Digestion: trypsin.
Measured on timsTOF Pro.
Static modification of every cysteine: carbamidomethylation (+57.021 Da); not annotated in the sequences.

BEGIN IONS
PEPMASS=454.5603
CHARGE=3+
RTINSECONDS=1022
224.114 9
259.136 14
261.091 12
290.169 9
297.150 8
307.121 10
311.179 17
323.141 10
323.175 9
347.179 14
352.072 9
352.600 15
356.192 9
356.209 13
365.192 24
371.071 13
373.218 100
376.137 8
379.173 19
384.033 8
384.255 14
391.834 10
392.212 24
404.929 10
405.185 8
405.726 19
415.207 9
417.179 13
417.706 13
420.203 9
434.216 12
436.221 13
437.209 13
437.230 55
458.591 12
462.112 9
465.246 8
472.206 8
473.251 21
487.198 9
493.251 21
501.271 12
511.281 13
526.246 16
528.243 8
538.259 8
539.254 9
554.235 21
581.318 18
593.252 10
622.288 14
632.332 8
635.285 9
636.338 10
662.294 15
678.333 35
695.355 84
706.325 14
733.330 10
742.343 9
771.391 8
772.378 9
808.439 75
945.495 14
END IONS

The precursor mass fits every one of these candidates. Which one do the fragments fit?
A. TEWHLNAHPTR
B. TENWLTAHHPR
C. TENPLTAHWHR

TEWHLNAHPTR, choice A.

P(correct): 99%
Peak annotations: 373.218 (y(3)), 581.318 (y(5)), 695.355 (y(6)), 808.439 (y(7)), 945.495 (y(8)), 473.251 (y(8) 2+), 417.179 (b(3)), 554.235 (b(4)), 259.136 (y(2)-NH3), 356.192 (y(3)-NH3), 493.251 (y(4)-NH3), 678.333 (y(6)-NH3), 365.192 (internal-HLN), 437.230 (internal-WHL)